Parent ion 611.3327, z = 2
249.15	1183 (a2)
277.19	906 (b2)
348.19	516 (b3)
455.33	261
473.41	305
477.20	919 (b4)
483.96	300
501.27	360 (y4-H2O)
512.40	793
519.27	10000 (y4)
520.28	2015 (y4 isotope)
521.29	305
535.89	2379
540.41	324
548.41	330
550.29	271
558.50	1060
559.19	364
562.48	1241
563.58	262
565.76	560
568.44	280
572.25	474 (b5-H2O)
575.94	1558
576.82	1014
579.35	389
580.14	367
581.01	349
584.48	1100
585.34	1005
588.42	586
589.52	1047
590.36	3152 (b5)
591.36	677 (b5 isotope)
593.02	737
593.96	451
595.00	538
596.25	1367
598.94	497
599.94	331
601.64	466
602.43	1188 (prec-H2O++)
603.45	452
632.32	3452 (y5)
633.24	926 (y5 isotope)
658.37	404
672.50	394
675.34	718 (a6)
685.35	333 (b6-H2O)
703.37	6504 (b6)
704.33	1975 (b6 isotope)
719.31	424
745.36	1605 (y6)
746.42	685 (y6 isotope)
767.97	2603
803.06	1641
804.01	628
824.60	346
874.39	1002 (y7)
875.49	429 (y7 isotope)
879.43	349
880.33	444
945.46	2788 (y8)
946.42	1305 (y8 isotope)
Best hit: YLAELLPM(+15.99)QK [99%]
PTMs: oxidation on M8
Theoretical neutral mass: 1220.6475 Da
Error: +2.7 ppm
Share of listed intensity explained: 60%
Cleavages seen: 5 of 9
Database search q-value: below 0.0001
Precursor neutral mass: 1220.651 Da

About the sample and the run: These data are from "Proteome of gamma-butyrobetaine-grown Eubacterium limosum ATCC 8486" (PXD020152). The sample material stems from Eubacterium limosum. Sample conditions: strain: ATCC 8486; genome: CP019962.1; material: cells; treatment: gamma-butyrobetaine as growth substrate; dose: 50 mM; medium: defined anaerobic low salt medium. Digestion enzyme: trypsin. The instrument used was Orbitrap Fusion. The fragment scans are low resolution (about ±0.5 m/z).